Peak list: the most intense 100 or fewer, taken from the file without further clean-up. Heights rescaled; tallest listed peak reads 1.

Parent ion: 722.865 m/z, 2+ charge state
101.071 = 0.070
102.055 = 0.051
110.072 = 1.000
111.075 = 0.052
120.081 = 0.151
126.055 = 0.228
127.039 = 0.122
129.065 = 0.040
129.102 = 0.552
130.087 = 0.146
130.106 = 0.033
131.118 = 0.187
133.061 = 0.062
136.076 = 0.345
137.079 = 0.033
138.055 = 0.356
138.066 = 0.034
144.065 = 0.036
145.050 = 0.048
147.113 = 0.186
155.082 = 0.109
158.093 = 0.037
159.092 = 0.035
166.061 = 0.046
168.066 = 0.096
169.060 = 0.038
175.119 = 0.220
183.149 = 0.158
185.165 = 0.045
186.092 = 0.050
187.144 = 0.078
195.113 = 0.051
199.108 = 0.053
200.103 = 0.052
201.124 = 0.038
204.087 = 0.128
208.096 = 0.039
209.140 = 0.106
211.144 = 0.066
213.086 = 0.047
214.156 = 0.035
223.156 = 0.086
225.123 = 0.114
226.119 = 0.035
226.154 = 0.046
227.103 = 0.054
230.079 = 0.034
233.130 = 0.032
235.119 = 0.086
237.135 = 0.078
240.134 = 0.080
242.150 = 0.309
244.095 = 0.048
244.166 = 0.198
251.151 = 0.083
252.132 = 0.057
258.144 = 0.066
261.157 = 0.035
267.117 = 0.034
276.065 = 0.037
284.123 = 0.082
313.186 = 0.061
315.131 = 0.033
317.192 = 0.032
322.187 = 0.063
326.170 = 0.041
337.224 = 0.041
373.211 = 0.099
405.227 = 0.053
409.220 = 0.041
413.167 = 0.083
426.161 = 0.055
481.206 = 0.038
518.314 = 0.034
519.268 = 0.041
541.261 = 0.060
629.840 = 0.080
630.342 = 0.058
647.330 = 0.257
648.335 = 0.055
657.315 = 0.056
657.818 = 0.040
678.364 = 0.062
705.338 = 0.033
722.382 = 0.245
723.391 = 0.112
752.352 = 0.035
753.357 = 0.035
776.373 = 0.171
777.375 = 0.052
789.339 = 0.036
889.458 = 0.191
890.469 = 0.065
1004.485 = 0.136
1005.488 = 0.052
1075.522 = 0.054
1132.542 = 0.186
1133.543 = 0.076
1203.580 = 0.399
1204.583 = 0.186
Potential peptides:
1) IQAGADLEGAMAAAR 99%
Monoisotopic mass: 1443.7140 Da
Explained intensity: 30%
Backbone bonds with an ion: 10 of 14
Precursor neutral mass: 1443.715 Da
Residues the ladder does not order: I1-Q2, G9-A10, M11-A12
Annotated peaks: 1203.580 [y13]; 242.150 [b2]; 647.330 [y7]; 175.119 [y1]; 889.458 [y9]; 1132.542 [y12]; 1204.583 [y13 13C]; 776.373 [y8]; 1004.485 [y10]; 225.123 [b2-NH3]; 1133.543 [y12 13C]; 101.071 [imm(Q)]; 890.469 [y9 13C]; 313.186 [b3]; 657.315 [y14-H2O²⁺]; 648.335 [y7 13C]; 1075.522 [y11]; 1005.488 [y10 13C]; 777.375 [y8 13C]; 200.103 [AGA internal]; 102.055 [imm(E)]; 244.095 [GAD internal]; 519.268 [y5]; 657.818 [y14-H2O²⁺ 13C]; 158.093 [y1-NH3]; 214.156 [a2]; 315.131 [AGAD internal]; 317.192 [y3]

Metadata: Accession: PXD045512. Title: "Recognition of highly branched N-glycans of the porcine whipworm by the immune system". The sample originates from Trichuris suis. Proteins were cut into peptides with trypsin. Analysis was carried out on Q Exactive.